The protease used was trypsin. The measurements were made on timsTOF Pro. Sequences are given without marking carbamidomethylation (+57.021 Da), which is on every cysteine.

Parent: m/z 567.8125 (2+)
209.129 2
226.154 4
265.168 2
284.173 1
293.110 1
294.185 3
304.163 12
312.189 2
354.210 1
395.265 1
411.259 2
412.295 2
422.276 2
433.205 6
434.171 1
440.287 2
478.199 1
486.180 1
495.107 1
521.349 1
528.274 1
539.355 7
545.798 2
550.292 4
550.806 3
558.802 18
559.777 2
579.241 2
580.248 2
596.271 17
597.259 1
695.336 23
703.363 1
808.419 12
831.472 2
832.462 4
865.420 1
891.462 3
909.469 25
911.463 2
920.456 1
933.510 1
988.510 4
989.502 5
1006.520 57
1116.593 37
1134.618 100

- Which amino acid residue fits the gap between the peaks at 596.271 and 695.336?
  The gap equals 99.065 and corresponds to valine (V), which has a residue mass of 99.068.

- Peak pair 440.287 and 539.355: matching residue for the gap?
  The gap is 99.068, which matches valine (V), residue mass 99.068.

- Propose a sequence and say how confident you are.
  KPTLVYEER
Match confidence: 0.99

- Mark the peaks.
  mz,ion
1134.62,parent
1006.52,y8
909.47,y7
695.34,y5
558.80,parent-H2O++
596.27,y4
808.42,y6
304.16,y2
539.36,b5
433.21,y3
989.50,y8-NH3
226.15,b2
988.51,y8-H2O
891.46,y7-H2O
412.30,a4
209.13,b2-NH3
440.29,b4
312.19,internal PTL
411.26,internal PTLV
579.24,y4-NH3
422.28,b4-H2O
703.36,internal PTLVYE
521.35,b5-H2O

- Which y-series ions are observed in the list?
  y2, y3, y4, y5, y6, y7 and y8.

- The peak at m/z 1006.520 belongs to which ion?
  The ion y8 gives the peak at m/z 1006.520; it corresponds to the last 8 residues (PTLVYEER), charge 1+.

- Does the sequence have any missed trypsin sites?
  The peptide contains none.

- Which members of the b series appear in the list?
  b2, b4 and b5.